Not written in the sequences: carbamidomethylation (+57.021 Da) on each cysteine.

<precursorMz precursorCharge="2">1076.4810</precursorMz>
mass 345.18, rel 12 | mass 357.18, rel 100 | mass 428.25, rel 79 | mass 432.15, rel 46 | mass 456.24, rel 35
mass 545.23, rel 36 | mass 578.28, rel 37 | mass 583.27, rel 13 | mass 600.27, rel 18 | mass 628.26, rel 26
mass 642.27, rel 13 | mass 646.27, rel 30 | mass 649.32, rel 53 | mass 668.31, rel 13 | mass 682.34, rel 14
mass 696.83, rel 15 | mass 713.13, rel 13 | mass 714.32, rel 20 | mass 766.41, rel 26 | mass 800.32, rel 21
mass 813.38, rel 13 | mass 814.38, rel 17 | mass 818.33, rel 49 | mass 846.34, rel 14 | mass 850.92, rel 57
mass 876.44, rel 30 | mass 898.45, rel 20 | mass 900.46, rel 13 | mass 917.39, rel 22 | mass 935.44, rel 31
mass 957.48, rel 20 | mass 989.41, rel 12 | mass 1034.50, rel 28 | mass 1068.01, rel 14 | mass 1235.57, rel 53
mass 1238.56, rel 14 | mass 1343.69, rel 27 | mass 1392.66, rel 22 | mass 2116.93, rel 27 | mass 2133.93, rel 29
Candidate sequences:
1. (ac)-MEEITDGVNNMNLATDSQK 90%
Molecular formula: C86H142N24O36S2 | Precursor mass error: +0.7 ppm | Matched intensity: 34% | Order not fixed by the main ion series: M1-E3, D6-G7, N9-M11, N12-L13, T15-K19
Fragment matches: 345.18 (y3-NH3), 432.15 (b3), 545.23 (b4), 578.28 (y5), 646.27 (b5), 649.32 (y6), 800.32 (b7-H2O), 818.33 (b7), 876.44 (y8), 917.39 (b8), 1235.57 (y11)

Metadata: Material from Arabidopsis thaliana was analysed. The sample: material: flower buds; genotype: pPCNA1-PCNA1-TagRFP expressing; treatment: pull-down with RFP-Trap; extract: formaldehyde cross-linked RFP-Trap immunoprecipitate. The protease here was trypsin. Tandem mass spectra were obtained on timsTOF Pro 2.